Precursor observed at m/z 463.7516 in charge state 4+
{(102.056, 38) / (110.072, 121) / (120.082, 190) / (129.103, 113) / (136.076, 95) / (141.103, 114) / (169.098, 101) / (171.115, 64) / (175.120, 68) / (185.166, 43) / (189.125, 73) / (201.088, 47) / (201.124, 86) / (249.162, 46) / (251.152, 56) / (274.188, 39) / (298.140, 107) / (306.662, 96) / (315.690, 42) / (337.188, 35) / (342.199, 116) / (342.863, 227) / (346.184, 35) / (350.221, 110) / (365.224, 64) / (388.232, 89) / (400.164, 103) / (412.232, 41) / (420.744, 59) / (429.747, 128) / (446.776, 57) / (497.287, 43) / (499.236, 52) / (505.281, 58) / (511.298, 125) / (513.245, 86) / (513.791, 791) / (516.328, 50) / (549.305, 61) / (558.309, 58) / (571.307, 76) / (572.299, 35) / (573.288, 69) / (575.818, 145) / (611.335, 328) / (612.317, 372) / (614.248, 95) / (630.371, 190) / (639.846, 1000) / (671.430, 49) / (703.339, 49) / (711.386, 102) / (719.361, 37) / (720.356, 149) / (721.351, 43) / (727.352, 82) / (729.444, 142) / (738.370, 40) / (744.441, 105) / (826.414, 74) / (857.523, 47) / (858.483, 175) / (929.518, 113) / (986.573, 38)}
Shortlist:
1. VIHFDVDPAEVNKNVR (near certain)
Modified residues: none; Formula: C82H130N24O25; Theoretical neutral mass: 1850.9639 Da; Error: +7.2 ppm; Matched intensity: 56%; Backbone bonds with an ion: 13 of 15; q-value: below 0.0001; Neutral mass: 1850.977 Da
Peak identities:
- E immonium, 102.06
- H immonium, 110.07
- F immonium, 120.08
- int(PA-CO), 141.10
- int(PA), 169.10
- y1+, 175.12
- a2+, 185.17
- int(AE), 201.09
- int(IH), 251.15
- y2+, 274.19
- int(PAE), 298.14
- b5++, 306.66
- y5++, 315.69
- y9+++, 342.86
- b3+, 350.22
- y6++, 365.22
- y3+, 388.23
- int(HFD), 400.16
- y7-H2O++, 420.74
- y7++, 429.75
- b4+, 497.29
- int(HFDV), 499.24
- y9-NH3++, 505.28
- int(IHFD), 513.25
- y9++, 513.79
- y4+, 516.33
- y10++, 571.31
- b5+, 612.32
- y5+, 630.37
- b6+, 711.39
- y6+, 729.44
- b7+, 826.41
- y7+, 858.48
- y8+, 929.52
Likely interfering peptide: IYEEIAEQLRK, charge 3, m/z 464.59; its peaks: b6+ 719.36, y6+ 744.44, y7+ 857.52, y8+ 986.57

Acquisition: Organism(s): Acididesulfobacillus acetoxydans. Experimental condition: strain: DSM 29876; material: cells; medium: anoxic basal medium with glycerol and yeast extract; time: mid-exponential phase; treatment: nitrate as electron acceptor (20 mM nitrate). Enzyme: trypsin. The measurements used Orbitrap Exploris 480 as the mass spectrometer and HCD for fragmentation.